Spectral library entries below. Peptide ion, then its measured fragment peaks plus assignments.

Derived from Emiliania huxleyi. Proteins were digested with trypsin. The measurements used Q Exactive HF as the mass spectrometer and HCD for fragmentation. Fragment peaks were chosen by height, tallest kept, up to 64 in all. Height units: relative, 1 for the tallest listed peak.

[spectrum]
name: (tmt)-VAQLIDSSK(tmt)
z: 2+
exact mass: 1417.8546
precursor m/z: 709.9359
m/e  I(rel)  label
110.072  0.024
115.087  0.017
120.081  0.028
136.076  0.025
141.102  0.021
158.093  0.025
169.097  0.036
173.150  0.060
175.119  0.067
175.157  0.021
176.160  0.055
186.153  0.066
188.160  0.072
200.103  0.026
212.103  0.016
226.119  0.018
229.167  0.048
230.171  1.000  intact tag
247.197  0.021
248.181  0.062
268.166  0.018
273.213  0.040
287.192  0.019
301.208  0.053
301.244  0.157  a1
303.223  0.021
317.203  0.020
329.239  0.204  b1
331.218  0.032
343.255  0.021
345.198  0.016
351.190  0.023
372.281  0.025  a2
376.276  0.201  y1
400.276  0.131  b2
402.255  0.017
408.279  0.017
417.303  0.028
449.798  0.030
463.309  0.047  y2
463.795  0.043
485.316  0.020
489.360  0.019
499.314  0.024
500.340  0.029  a3
513.315  0.068
528.335  0.160  b3
546.382  0.049
548.290  0.033
549.838  0.025
550.341  0.170  y3
587.429  0.033
600.360  0.017
613.424  0.025  a4
628.873  0.024
641.419  0.067  b4
659.465  0.017
665.367  0.050  y4
754.502  0.019  b5
758.388  0.016
778.451  0.027  y5
869.531  0.052  b6
891.534  0.027  y6
1090.632  0.025  y8
Estimated confidence: 99%

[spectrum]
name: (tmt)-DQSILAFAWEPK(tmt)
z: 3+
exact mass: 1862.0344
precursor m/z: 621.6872
m/e  I(rel)  label
102.055  0.024  imm E
103.055  0.057
120.081  0.758  imm F
132.081  0.125
136.076  0.135
159.092  0.616  imm W
170.060  0.115
173.150  0.027
175.119  0.057
176.160  0.026
185.129  0.024  LA internal
186.153  0.025
187.087  0.098
188.160  0.031
191.118  0.073  AF-CO internal
209.092  0.023
216.102  0.068
219.113  0.041  AF internal
225.103  0.039
230.129  0.042  AW-CO internal
230.171  0.636  intact tag
237.168  0.089  y2²⁺
247.108  0.035
248.181  0.075
258.124  0.059  AW internal
271.642  0.024
288.135  0.026
299.103  0.063
313.244  0.020
323.192  0.043
328.185  0.068
337.189  0.036
343.255  0.034
345.198  0.059  b1
362.135  0.025
376.276  0.508  y1
377.239  0.025
393.732  0.089
405.141  0.101
429.251  0.040
445.260  0.033  a2
472.326  0.025
473.256  0.043  b2
473.329  1.000  y2
489.361  0.055
518.225  0.021
532.293  0.030  a3
542.277  0.091  b3-H2O
558.346  0.040
560.288  0.175  b3
560.397  0.042
569.305  0.022
584.361  0.063  y3-H2O
602.372  0.026  y3
605.350  0.041
645.377  0.053  a4
655.362  0.042  b4-H2O
669.376  0.024
673.372  0.339  b4
707.465  0.022
786.456  0.137  b5
788.454  0.024  y4
857.493  0.176  b6
1004.562  0.025  b7
Estimated confidence: 99%

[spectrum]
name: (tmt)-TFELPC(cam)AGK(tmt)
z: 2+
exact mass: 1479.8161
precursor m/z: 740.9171
m/e  I(rel)  label
100.104  0.016
110.072  0.097
120.081  0.074  imm F
136.076  0.075
145.097  0.017
158.092  0.030
173.150  0.129
175.119  0.049
175.156  0.034
176.160  0.075
186.153  0.092
188.160  0.087
213.087  0.015
229.167  0.061
230.170  1.000  intact tag
241.082  0.016
248.181  0.108
259.197  0.017
273.213  0.052
287.192  0.077
298.104  0.033
299.192  0.035
301.207  0.046
303.223  0.094  a1
317.203  0.051
331.218  0.240  b1
358.229  0.016
359.213  0.071
372.245  0.029
376.276  0.241  y1
377.704  0.016
383.162  0.056
406.214  0.031
420.212  0.058
433.297  0.098  y2
444.302  0.058
450.292  0.042  a2
454.740  0.031
460.223  0.015
468.738  0.031
471.313  0.034
478.286  0.074  b2
489.360  0.041
504.334  0.067  y3
511.283  0.178
525.280  0.039
533.794  0.043
575.312  0.099
579.334  0.075  a3
588.809  0.015
589.309  0.146
604.290  0.017
607.329  0.334  b3
617.818  0.027
625.835  0.032
628.313  0.038
630.827  0.049
639.832  0.031
664.365  0.028  y4
692.418  0.043  a4
720.412  0.045  b4
761.418  0.180  y5
874.500  0.016  y6
934.523  0.030
Estimated confidence: 99%